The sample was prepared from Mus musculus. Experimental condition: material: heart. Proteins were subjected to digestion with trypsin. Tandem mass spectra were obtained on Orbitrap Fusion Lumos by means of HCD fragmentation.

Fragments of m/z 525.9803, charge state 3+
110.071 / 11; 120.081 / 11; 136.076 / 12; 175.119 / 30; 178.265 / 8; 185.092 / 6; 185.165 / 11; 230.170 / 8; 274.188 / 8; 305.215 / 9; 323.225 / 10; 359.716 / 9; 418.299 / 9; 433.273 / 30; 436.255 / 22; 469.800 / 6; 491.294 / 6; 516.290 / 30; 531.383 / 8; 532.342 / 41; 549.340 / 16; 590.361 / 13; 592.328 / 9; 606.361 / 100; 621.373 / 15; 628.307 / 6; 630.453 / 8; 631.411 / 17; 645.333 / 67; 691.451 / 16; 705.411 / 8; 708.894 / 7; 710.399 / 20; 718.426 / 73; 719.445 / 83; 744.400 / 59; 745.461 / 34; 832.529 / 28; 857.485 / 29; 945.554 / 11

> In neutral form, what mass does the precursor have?
1574.919 Da [(m/z − 1.00728) × 3].

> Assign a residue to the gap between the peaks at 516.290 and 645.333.
The observed gap, 129.043, agrees with the residue mass of glutamate (E), 129.043.

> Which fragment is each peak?
175.119 = y1 +R | 274.188 = y2 +V | 516.290 = y4 +NQ | 645.333 = y5 +E | 744.400 = y6 +V | 857.485 = y7 +L | 436.255 = b1 +[+304.2071]-M | 549.340 = b2 +L | 606.361 = b3 +G | 719.445 = b4 +I | 832.529 = b5 +L | 628.307 = y5-NH3 | 691.451 = a4 | 305.215 = whole tag

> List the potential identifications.
[+304.2071]-MLGILVENQVR (0.99)
Probable co-eluting peptide: [+304.2071]-QVVNIPSFIVR [z=3] - 532.342 = b2 | 621.373 = y5 | 631.411 = b3 | 718.426 = y6 | 945.554 = y8